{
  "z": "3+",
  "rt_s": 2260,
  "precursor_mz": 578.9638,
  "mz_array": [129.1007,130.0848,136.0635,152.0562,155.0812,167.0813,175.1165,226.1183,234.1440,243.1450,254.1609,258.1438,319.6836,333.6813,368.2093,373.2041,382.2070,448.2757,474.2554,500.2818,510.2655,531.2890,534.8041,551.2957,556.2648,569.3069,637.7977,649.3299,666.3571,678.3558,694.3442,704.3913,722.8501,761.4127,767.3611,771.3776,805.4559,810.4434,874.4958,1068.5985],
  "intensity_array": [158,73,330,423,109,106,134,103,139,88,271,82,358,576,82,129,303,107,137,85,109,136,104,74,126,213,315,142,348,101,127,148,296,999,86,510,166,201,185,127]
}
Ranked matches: {"SGLNKS[+79.9663]PPLGGAQTISK": 0.98}
Elemental formula: C71H124N21O27P; Monoisotopic mass: 1733.8713 Da; Cleavages seen: 8 of 16; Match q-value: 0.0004; From protein: Friend leukemia integration 1 transcription factor (FLI1, Q01543); Organism: Homo sapiens; Precursor neutral mass: 1733.870 Da; Termini: one end was not made by the enzyme; Order not shown by the fragments: S1-L3, N4-K5, G11-Q13, T14-I15, S16-K17
Peak identities: 129.10 is y1-18 | 130.08 is y1-17 | 234.14 is y2 | 243.15 is int NK | 258.14 is b3 | 333.68 is b7-98(2+) | 382.21 is b8-98(2+) | 448.28 is y4 | 500.28 is b5 | 531.29 is b12-98(2+) | 534.80 is y11(2+) | 569.31 is b6-98 | 666.36 is b7-98 | 704.39 is y7 | 761.41 is y8 | 874.50 is y9 | 1068.60 is y11

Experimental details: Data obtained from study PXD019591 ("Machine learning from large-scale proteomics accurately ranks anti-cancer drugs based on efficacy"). This sample is of Homo sapiens origin. Conditions of this sample: material: cancer cell line. The sample was digested using trypsin. Instrument for these spectra: Q Exactive Plus.